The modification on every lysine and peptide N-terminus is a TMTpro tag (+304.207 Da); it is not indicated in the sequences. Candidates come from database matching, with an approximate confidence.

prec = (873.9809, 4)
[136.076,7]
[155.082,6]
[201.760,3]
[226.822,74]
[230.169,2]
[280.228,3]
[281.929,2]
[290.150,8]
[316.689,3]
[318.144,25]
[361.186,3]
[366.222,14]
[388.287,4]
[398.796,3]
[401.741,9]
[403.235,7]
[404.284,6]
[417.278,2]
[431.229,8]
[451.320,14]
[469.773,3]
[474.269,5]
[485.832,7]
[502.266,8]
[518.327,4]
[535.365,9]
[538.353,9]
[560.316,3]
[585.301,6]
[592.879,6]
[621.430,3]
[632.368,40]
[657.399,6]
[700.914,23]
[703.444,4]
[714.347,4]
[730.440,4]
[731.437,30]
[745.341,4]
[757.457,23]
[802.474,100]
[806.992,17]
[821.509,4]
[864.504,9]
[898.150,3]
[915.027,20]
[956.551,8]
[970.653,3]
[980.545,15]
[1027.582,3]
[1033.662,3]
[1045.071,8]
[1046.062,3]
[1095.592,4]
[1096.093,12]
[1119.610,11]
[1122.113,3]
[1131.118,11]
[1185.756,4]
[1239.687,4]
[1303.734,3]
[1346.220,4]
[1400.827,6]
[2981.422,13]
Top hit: VNNVAPGYIATEMTDVLSEDVKSK
Certainty: near certain, 99%
Chemical formula: C135[13C]21H257N31[15N]6O49S | Error: -1.7 ppm | Intensity explained: 67% | Bond coverage: 22 of 23 | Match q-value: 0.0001 | Source protein: 3-oxoacyl-[acyl-carrier-protein] reductase (B9G79_09045, A0A1Z3N8A1) | Location: 181-204 | Taxon: Bdellovibrio bacteriovorus | Measured neutral mass: 3491.894 Da
Peak labels: y1 (451.320), y2 (538.353), y3 (970.653), y3 2+ (485.832), y4 2+ (535.365), y5 2+ (592.879), y6 2+ (657.399), y7 (1400.827), y7 2+ (700.914), y8 2+ (757.457), y9 2+ (806.992), y10 2+ (864.504), y11 2+ (915.027), y12 2+ (980.545), y13 2+ (1045.071), y14 2+ (1095.592), y15 2+ (1131.118), y19 2+ (1346.220), b1 (404.284), b2 (518.327), b3 (632.368), b4 (731.437), b5 (802.474), b7 (956.551), b8 (1119.610), b10 (1303.734), y15-H2O 2+ (1122.113), a4 (703.444), int PG (155.082), int PGY (318.144), int PGYI (431.229), int PGYIA (502.266), immonium Y (136.076)

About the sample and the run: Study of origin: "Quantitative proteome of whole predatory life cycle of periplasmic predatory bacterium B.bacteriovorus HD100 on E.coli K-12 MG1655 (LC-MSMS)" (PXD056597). Material from Bdellovibrio bacteriovorus HD100 was analysed. Recorded for this sample: strain: HD100 and K-12 MG1655; material: cell pellet; genotype: wild type; medium: Ca/HEPES buffer. The proteins underwent trypsin digestion. Instrument for these spectra: Orbitrap Fusion Lumos.